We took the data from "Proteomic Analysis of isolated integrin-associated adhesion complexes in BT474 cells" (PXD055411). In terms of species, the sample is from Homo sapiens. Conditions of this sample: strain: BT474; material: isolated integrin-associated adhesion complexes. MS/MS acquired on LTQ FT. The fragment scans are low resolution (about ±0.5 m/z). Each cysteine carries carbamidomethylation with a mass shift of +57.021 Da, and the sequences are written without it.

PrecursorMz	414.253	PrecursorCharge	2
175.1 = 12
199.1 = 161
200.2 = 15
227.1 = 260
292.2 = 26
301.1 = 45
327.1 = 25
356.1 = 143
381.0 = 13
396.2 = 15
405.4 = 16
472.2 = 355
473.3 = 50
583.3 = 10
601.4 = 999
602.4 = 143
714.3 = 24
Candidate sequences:
1. LP(ox)EIALR: 0.75
2. ILTPEVR: 0.20
Marked peaks (first sequence): y1 = 175.1, a2 = 199.1, b2 = 227.1, y5-H2O++ = 292.2, y5++ = 301.1, b3 = 356.1, y4 = 472.2, y4 isotope = 473.3, y5-H2O = 583.3, y5 = 601.4, y5 isotope = 602.4, y6 = 714.3